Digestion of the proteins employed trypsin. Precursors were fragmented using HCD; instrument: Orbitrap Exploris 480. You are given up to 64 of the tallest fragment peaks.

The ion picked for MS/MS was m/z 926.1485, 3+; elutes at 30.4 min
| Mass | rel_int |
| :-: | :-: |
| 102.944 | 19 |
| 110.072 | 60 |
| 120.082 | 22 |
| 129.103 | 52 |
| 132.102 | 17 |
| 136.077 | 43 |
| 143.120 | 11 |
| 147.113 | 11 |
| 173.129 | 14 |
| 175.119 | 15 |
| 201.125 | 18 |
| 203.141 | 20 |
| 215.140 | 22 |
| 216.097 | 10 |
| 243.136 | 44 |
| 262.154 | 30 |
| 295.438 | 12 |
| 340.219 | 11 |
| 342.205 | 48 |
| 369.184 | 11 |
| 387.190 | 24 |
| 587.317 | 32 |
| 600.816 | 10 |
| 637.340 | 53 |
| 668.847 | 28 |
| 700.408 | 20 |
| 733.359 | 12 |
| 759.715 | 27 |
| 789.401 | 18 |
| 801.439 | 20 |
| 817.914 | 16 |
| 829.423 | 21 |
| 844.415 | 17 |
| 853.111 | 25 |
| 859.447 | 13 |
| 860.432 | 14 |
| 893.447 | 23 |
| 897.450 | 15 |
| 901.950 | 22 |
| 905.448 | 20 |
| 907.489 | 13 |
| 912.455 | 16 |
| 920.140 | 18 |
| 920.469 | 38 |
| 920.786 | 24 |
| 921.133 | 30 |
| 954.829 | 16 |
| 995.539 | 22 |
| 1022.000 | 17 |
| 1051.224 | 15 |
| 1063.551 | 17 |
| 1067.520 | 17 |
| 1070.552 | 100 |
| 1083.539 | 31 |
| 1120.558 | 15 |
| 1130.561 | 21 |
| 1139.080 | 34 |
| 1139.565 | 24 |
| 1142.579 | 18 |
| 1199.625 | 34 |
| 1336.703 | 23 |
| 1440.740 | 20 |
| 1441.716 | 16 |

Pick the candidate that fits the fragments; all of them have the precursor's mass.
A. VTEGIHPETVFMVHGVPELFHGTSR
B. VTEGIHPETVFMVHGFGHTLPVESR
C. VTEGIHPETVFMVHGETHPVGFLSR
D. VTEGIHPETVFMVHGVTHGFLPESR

Candidate B. Matching b and y ions: 15 for A, 19 for B, 15 for C and 15 for D.

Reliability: strong, 90%
Identified fragments: 110.072 is Imm-H, 120.082 is Imm-F, 173.129 is a2, 175.119 is y1, 201.125 is b2, 215.140 is int. TL, 262.154 is y2, 369.184 is b4-H2O, 387.190 is b4, 587.317 is y5, 637.340 is b6, 668.847 is y12++, 700.408 is y6, 789.401 is b14++, 801.439 is y7, 817.914 is b15++, 920.140 is precursor-H2O+++, 920.469 is precursor-NH3+++, 995.539 is y9, 1022.000 is y18++, 1063.551 is b10, 1070.552 is y19++, 1130.561 is y20-NH3++, 1139.080 is y20++, 1142.579 is y10, 1199.625 is y11, 1336.703 is y12, 1440.740 is b13